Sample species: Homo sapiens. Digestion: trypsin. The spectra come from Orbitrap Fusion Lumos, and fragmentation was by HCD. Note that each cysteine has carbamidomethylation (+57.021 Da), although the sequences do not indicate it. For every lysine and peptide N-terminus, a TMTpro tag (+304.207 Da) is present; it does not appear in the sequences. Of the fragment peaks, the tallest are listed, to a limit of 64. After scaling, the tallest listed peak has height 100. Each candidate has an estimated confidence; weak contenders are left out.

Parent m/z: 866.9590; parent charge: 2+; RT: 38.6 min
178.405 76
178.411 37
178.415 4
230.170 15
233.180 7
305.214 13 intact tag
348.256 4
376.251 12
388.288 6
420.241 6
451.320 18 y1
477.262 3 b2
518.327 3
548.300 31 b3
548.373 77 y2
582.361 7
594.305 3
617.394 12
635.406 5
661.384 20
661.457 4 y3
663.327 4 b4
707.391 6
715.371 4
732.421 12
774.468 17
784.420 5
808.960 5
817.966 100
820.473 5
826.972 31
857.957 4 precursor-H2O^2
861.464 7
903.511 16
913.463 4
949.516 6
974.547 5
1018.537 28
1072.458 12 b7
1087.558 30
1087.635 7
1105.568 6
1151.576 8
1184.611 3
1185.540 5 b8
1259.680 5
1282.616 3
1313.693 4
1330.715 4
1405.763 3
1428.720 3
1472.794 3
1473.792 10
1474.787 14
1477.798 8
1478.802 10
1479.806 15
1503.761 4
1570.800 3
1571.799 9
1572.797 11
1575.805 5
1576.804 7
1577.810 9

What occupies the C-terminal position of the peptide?
Lysine, K.

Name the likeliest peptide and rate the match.
GDADMYDLPK [good] / DGADMYDLPK [speculative]
These differ by one swap of neighbours.